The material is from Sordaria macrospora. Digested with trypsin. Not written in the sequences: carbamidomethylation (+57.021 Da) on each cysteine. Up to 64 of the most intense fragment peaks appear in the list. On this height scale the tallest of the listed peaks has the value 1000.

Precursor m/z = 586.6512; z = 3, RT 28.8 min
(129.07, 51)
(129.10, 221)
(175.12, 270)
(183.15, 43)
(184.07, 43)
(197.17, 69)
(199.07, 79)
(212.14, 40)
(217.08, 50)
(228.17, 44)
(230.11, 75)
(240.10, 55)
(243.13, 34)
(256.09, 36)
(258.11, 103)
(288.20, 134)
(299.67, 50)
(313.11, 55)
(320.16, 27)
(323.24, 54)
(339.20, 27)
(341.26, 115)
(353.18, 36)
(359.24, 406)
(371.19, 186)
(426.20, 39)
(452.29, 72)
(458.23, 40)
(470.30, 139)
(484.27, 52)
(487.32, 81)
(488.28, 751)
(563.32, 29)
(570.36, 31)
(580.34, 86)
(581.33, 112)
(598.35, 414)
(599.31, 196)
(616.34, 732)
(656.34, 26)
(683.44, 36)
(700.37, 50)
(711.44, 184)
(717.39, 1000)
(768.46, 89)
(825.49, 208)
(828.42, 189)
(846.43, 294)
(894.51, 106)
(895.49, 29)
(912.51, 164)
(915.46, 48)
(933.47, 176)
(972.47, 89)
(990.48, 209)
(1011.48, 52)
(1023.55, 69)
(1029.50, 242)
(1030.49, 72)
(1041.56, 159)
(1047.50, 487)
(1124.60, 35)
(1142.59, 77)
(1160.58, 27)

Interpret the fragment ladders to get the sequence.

From precursor m/z 586.6512 and charge 3+, the neutral mass comes to 1756.932 Da.

The y ladder begins at 19.018 (water plus a proton) and is read from the C-terminus:
y1 175.12: +156.10 = R
y2 288.20: +113.08 = L/I
y3 359.24: +71.04 = A
y4 488.28: +129.04 = E
y5 616.34: +128.06 = Q
y6 717.39: +101.05 = T
y7 846.43: +129.04 = E
y8 933.47: +87.04 = S
y9 990.48: +57.01 = G
y10 1047.50: +57.02 = G
y11 1160.58: +113.08 = L/I
Last y ion to MH+: 597.36 = residues left unassigned

The b ions, taken from the N-terminus, build up from a proton (1.007):
b2 228.17: +227.16 = perhaps K + V (order unknown)
b3 341.26: +113.09 = L/I
b4 470.30: +129.04 = E
b5 598.35: +128.05 = Q
b6 711.44: +113.09 = L/I
b7 768.46: +57.02 = G
b8 825.49: +57.03 = G
b9 912.51: +87.02 = S
b10 1041.56: +129.05 = E

So far the sequence reads <227.16>LEQLGGSETQEALR, with masses in place of the unread parts. I and L are not distinguished.

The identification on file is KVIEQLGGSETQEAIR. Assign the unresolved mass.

The gap of 227.16 is KV, calculated 227.163.
Its calculated mass is 1756.932 Da, and the precursor gives 1756.932.

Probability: 99%
Ions assigned: 175.12 -> y1, 288.20 -> y2, 359.24 -> y3, 488.28 -> y4, 616.34 -> y5, 717.39 -> y6, 846.43 -> y7, 933.47 -> y8, 990.48 -> y9, 1047.50 -> y10, 1160.58 -> y11, 228.17 -> b2, 341.26 -> b3, 470.30 -> b4, 598.35 -> b5, 711.44 -> b6, 768.46 -> b7, 825.49 -> b8, 912.51 -> b9, 1041.56 -> b10, 1142.59 -> b11, 700.37 -> b13²⁺, 599.31 -> y5-NH3, 299.67 -> y5-H2O²⁺, 828.42 -> y7-H2O, 915.46 -> y8-H2O, 458.23 -> y8-H2O²⁺, 972.47 -> y9-H2O, 1029.50 -> y10-H2O, 1030.49 -> y10-NH3, 323.24 -> b3-H2O, 452.29 -> b4-H2O, 580.34 -> b5-H2O, 581.33 -> b5-NH3, 894.51 -> b9-H2O, 895.49 -> b9-NH3, 1023.55 -> b10-H2O, 1124.60 -> b11-H2O, 570.36 -> a5, 683.44 -> a6, 199.07 -> internal-SE-H2O, 217.08 -> internal-SE, 230.11 -> internal-TQ, 240.10 -> internal-EQ-H2O, 243.13 -> internal-IE, 258.11 -> internal-EQ, 353.18 -> internal-IEQ-H2O, 371.19 -> internal-IEQ, 484.27 -> internal-IEQL